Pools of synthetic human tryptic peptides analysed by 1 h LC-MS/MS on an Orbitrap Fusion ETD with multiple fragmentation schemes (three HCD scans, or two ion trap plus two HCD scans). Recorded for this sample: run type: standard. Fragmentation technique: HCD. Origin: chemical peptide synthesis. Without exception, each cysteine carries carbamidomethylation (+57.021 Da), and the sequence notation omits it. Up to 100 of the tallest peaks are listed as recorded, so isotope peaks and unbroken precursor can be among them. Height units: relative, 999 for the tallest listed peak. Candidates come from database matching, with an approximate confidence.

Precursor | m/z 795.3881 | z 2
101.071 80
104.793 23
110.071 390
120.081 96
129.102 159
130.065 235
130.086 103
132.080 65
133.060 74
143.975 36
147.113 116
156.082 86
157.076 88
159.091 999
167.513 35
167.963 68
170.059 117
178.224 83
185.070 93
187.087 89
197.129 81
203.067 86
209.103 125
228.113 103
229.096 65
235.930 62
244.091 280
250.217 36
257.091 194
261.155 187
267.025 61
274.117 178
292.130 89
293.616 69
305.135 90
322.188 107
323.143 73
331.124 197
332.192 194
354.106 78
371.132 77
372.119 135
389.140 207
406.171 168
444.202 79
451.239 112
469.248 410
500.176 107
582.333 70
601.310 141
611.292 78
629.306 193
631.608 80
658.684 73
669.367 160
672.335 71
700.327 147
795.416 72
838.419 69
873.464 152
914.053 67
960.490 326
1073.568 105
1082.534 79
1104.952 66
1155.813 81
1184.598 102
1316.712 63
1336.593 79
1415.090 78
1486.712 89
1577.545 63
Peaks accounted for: imm W = 159.091, y4+ = 469.248, imm H = 110.071, y9+ = 960.490, int. DQ = 244.091, b3+ = 389.140, int. SDQ = 331.124, y3+ = 332.192, y2+ = 261.155, b2+ = 274.117, y6+ = 669.367, y1-H2O+ = 129.102, y8+ = 873.464, y11++ = 601.310, int. HA = 209.103, y1+ = 147.113, y4-H2O+ = 451.239, b4-NH3+ = 500.176, int. LHA = 322.188, y10+ = 1073.568, y1-NH3+ = 130.086, y11-NH3+ = 1184.598, imm F = 120.081, int. SGF = 292.130, int. SD = 203.067, imm Q = 101.071, b3-H2O+ = 371.132, int. HAN = 323.143, y5+ = 582.333
Suggested sequence: WSDQLSGFSLHANK (99%)
Formula: C71H104N20O22
Calculated mass: 1588.7634 Da
Cleavages seen: 11 of 13
Neutral mass: 1588.762 Da